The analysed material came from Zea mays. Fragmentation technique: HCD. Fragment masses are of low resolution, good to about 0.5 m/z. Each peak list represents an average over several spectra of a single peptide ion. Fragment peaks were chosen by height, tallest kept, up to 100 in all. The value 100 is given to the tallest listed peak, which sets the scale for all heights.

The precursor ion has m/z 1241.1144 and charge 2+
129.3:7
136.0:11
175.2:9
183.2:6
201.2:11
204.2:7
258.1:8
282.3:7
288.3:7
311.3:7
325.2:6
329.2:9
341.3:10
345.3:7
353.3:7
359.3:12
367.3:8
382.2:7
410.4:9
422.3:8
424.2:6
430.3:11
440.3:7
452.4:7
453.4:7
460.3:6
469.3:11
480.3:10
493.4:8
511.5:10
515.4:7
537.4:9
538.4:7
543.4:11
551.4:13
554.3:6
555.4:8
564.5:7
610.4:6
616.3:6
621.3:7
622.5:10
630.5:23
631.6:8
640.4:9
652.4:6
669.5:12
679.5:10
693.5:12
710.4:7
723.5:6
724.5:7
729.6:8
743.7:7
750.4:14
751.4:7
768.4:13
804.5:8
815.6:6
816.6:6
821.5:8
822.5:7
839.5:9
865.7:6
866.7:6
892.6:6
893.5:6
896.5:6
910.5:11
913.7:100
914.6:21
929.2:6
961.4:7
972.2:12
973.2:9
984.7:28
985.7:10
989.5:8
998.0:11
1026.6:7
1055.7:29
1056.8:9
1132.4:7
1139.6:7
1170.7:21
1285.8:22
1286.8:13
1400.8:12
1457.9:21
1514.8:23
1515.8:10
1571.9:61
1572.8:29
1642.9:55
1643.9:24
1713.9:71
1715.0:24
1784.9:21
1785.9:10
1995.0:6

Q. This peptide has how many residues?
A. Number of residues: 27.

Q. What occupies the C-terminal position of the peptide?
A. The residue is arginine (R).

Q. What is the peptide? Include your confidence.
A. AEQTGPLAAAGGGDDDAAPSVSLAALR - near certain, 99%

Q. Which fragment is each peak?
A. 913.7 is y9, 1713.9 is y19, 1571.9 is y17, 1642.9 is y18, 1572.8 is y17 isotope, 1055.7 is y11, 984.7 is y10, 1715.0 is y19 isotope, 1643.9 is y18 isotope, 1514.8 is y16, 630.5 is y6, 1285.8 is y13, 1457.9 is y15, 1170.7 is y12, 914.6 is y9 isotope, 1784.9 is y20, 750.4 is b8-H2O, 768.4 is b8, 1286.8 is y13 isotope, 1400.8 is y14, 359.3 is y3, 669.5 is a7, 469.3 is b5-H2O, 201.2 is b2, 910.5 is b10, 998.0 is y22^2+, 543.4 is y5, 430.3 is b4 or y4, 1515.8 is y16 isotope, 1785.9 is y20 isotope, 341.3 is y3-H2O, 679.5 is b7-H2O, 985.7 is y10 isotope, 175.2 is y1, 329.2 is b3, 839.5 is b9, 1056.8 is y11 isotope, 631.6 is y6 isotope, 821.5 is b9-H2O, 729.6 is y7, 311.3 is b3-H2O, 288.3 is y2, 1026.6 is y23^2+, 893.5 is b10-NH3, 896.5 is y9-NH3, 816.6 is y8, 892.6 is b10-H2O, 183.2 is b2-H2O, 1995.0 is y22

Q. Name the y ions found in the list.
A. y1, y2, y3, y5, y6, y7, y8, y9, y10, y11, y12, y13, y14, y15, y16, y17, y18, y19, y20, y22 and y23.

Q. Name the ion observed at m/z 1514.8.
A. m/z 1514.8 is identified as y16, representing the last 16 residues (GGDDDAAPSVSLAALR), charge 1+.

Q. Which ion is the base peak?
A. m/z 913.7: y9, the last 9 residues (PSVSLAALR), charge 1+.